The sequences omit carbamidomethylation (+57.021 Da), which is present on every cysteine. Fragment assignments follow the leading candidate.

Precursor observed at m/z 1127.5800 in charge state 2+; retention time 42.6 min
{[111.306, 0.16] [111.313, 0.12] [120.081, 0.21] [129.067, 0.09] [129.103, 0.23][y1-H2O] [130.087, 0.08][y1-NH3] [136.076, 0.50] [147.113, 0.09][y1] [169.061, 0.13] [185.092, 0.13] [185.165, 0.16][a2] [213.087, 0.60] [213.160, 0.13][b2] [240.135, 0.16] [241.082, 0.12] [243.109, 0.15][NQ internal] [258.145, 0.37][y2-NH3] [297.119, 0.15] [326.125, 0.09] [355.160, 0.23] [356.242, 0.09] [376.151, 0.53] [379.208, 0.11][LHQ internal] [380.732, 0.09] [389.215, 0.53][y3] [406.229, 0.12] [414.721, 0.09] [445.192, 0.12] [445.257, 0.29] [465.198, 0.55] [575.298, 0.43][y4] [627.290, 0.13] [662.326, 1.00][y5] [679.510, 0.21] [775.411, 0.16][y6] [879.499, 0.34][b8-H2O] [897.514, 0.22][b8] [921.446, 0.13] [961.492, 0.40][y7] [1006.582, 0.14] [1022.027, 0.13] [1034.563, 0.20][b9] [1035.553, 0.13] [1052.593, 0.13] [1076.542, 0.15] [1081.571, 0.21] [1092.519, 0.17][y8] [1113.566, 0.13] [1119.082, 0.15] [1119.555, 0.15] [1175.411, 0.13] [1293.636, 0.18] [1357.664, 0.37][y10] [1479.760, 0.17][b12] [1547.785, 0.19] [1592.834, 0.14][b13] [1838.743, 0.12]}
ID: LVEGQEKLHQMWLSWNQK
ID confidence: secure, 99%
Not ruled out: nothing close
Error: +4.0 ppm | From protein: Perilipin-3 (PLIN3, O60664)

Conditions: Sample from Homo sapiens. Enzymatic digestion was performed using trypsin. Acquired with HCD fragmentation.